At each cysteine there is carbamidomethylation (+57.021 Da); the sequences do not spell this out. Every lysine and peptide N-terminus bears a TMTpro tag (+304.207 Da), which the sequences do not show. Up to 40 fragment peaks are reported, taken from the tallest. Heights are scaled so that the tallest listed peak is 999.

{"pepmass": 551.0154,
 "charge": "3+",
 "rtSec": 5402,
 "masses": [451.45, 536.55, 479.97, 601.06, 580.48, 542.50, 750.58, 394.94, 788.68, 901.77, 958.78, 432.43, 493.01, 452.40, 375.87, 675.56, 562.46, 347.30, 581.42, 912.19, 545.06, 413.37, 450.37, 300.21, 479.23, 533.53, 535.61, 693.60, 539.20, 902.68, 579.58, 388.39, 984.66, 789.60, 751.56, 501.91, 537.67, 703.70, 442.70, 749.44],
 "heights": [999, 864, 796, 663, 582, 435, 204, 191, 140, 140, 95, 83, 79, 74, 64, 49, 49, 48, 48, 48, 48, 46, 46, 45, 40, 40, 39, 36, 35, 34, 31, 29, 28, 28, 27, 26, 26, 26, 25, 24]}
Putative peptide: EQILIGLEK
Estimated probability: 99%
Modifications: only the fixed ones
Theoretical neutral mass: 1650.0213 Da
Precursor mass error: +1.9 ppm
Source protein: Terminal uridylyltransferase 4 (TUT4, Q5TAX3)
Protein positions: 973-981
Labelled peaks: 451.45: y1+, 580.48: y2+, 693.60: y3+, 750.58: y4+, 375.87: y4++, 432.43: y5++, 788.68: b4+, 394.94: b4++, 901.77: b5+, 479.97: b6++, 536.55: b7++, 601.06: b8++, 958.78: b6+ or y6-H2O+, 452.40: y1+ isotope, 581.42: y2+ isotope, 751.56: y4+ isotope, 789.60: b4+ isotope, 902.68: b5+ isotope

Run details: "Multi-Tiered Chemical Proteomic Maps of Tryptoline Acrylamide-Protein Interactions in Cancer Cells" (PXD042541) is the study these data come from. This sample is of Homo sapiens origin. Recorded for this sample: strain: Ramos; material: cells. Digested with trypsin. Fragmentation: CID. Fragment m/z values are accurate only to about 0.5.